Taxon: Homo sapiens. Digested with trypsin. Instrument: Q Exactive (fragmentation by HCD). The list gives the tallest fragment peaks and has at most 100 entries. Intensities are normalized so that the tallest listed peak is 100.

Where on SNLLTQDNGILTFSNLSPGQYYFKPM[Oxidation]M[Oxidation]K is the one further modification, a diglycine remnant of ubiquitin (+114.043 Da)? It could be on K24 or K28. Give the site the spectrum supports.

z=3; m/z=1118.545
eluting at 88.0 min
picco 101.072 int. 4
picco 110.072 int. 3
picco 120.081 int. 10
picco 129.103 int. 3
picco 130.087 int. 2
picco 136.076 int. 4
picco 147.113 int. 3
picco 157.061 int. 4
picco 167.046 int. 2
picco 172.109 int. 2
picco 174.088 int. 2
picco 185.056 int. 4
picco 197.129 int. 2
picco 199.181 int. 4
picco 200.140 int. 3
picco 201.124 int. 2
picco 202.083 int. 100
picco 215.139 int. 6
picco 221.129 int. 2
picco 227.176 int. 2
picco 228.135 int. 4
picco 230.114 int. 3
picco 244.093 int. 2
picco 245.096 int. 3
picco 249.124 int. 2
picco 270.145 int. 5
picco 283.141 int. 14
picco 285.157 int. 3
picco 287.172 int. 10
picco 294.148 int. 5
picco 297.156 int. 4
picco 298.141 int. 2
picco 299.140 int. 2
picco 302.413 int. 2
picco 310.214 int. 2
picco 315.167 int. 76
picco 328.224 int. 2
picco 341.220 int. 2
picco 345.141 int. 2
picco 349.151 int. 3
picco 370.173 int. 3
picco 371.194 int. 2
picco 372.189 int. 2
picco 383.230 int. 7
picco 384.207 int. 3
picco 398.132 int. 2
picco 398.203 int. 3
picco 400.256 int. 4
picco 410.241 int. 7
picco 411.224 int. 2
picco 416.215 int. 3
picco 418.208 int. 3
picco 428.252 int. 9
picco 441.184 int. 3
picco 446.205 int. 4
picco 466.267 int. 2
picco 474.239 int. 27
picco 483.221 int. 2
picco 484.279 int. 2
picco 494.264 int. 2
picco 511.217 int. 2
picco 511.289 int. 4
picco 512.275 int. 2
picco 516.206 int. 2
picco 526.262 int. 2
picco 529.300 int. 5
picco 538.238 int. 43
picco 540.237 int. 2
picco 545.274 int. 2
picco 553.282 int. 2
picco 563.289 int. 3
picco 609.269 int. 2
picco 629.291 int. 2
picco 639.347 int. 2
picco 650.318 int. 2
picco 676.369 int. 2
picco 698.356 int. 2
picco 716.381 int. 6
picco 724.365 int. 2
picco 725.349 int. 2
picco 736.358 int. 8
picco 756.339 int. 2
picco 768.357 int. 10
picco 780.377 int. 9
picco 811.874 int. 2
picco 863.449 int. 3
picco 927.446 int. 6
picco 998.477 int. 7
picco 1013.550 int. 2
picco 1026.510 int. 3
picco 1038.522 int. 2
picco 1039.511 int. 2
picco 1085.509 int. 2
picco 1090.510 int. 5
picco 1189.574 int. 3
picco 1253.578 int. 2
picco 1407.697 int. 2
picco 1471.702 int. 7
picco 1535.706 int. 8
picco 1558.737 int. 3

With the modification at K24, the peptide reads SNLLTQDNGILTFSNLSPGQYYFK[GG]PM[Oxidation]M[Oxidation]K. Compatible with y2 at 294.148, y3 at 441.184 and y4 at 538.238: K24. Not compatible: K28.

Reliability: confident
Fragment assignments:
immonium Q: 101.072
immonium F: 120.081
y1-H2O: 129.103
y1-NH3: 130.087
immonium Y: 136.076
y1: 147.113
a2: 174.088
b2-NH3: 185.056
int(LT-H2O): 197.129
int(LL-CO): 199.181
int(NL-CO): 200.140
int(LS): 201.124
b2: 202.083
int(LT): 215.139
int(TF-CO): 221.129
int(LL): 227.176
int(NL): 228.135
int(TQ): 230.114
int(QD): 244.093
int(PM[Oxidation]): 245.096
int(TF): 249.124
int(PGQ): 283.141
int(NGI): 285.157
a3: 287.172
y2: 294.148
b3-H2O: 297.156
b3-NH3: 298.141
int(LLT-H2O): 310.214
b3: 315.167
int(LLT): 328.224
int(NLL): 341.220
int(TQD): 345.141
int(FSN): 349.151
int(SPGQ): 370.173
a4: 400.256
b4-H2O: 410.241
b4-NH3: 411.224
b4: 428.252
y3: 441.184
int(PGQY): 446.205
y4-CH4SO: 474.239
b5-H2O: 511.289
b5-NH3: 512.275
b5: 529.300
y4: 538.238
int(YFK[GG]): 553.282
int(PGQYY): 609.269
b6-H2O: 639.347
y5-CH4SO: 716.381
y11-CH4SO++: 736.358
int(PGQYYF): 756.339
y11++: 768.357
y5: 780.377
y12++: 811.874
y6-CH4SO: 863.449
y6: 927.446
y7-CH4SO: 1026.510
b10-H2O: 1038.522
b10-NH3: 1039.511
y7: 1090.510
y8-CH4SO: 1189.574
y8: 1253.578
y11-CH4SO: 1471.702
y11: 1535.706
y12-CH4SO: 1558.737